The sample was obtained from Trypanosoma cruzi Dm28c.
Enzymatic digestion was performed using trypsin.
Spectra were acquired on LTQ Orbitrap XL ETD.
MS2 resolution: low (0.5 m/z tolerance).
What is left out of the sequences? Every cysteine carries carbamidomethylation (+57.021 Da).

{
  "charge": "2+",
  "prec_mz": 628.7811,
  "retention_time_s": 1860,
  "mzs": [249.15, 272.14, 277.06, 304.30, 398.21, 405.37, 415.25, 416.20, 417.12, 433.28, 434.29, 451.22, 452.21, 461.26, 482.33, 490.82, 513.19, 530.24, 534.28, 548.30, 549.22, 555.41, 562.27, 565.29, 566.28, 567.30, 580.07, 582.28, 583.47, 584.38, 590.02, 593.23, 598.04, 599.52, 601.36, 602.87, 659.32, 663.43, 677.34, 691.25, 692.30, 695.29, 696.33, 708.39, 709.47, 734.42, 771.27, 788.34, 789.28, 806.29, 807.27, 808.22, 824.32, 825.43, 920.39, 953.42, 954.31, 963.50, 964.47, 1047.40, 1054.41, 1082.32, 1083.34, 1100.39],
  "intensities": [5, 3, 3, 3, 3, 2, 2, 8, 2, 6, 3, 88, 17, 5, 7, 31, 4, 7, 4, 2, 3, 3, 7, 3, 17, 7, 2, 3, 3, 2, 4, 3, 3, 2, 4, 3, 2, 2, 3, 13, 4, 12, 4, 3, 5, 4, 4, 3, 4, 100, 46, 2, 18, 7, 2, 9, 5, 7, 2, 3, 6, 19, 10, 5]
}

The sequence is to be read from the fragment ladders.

Neutral mass 1255.548 Da (precursor m/z 628.7811, 2+).

y series, reading in from the C-terminus, initial value water plus a proton (19.018):
y2 304.30: +285.28 = a mass that would fit E + R, or V + W
y3 451.22: +146.92 = F
y4 566.28: +115.06 = D
y5 695.29: +129.01 = E
y6 824.32: +129.03 = E
The whole peptide (MH+) lies 432.23 above the last y ion, matching residues left unassigned

b-ion ladder, read starting at the N-terminus, from a single proton (1.007):
b2 277.06: +276.05 = a mass that would fit E + F, or E + M(+15.99), or L/I + Y
b4 562.27: +285.21 = a mass that would fit E + R, or V + W
b5 691.25: +128.98 = E
b6 806.29: +115.04 = D
b7 953.42: +147.13 = F
b8 1082.32: +128.90 = E
Interval from the last b ion to the full peptide (MH+ less H2O): 156.22 = R

The complement of y 824.32 lies 156.18 from b 277.06: R

Combined: [gap 276.05]REEDFER. These steps give only the mass of each gap.

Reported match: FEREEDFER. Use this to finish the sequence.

276.05 Da is FE, whose residues add up to 276.111.
Whole peptide: calculated 1255.547 Da, measured 1255.548.

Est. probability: 99%
Interpreted peaks: [(304.30, "y2 +ER"), (451.22, "y3 +F"), (566.28, "y4 +D"), (695.29, "y5 +E"), (824.32, "y6 +E"), (490.82, "y7++ +R"), (277.06, "b2 +FE"), (562.27, "b4 +RE"), (691.25, "b5 +E"), (806.29, "b6 +D"), (953.42, "b7 +F"), (1082.32, "b8 +E"), (548.30, "y4-H2O"), (549.22, "y4-NH3"), (677.34, "y5-H2O"), (963.50, "y7-NH3"), (415.25, "b3-H2O"), (416.20, "b3-NH3"), (788.34, "b6-H2O"), (789.28, "b6-NH3"), (249.15, "a2"), (534.28, "a4"), (1054.41, "a8"), (417.12, "b3-NH3 M+1"), (452.21, "y3 M+1"), (567.30, "y4 M+1"), (692.30, "b5 M+1"), (696.33, "y5 M+1"), (807.27, "b6 M+1"), (825.43, "y6 M+1"), (954.31, "b7 M+1"), (964.47, "y7-NH3 M+1"), (1083.34, "b8 M+1")]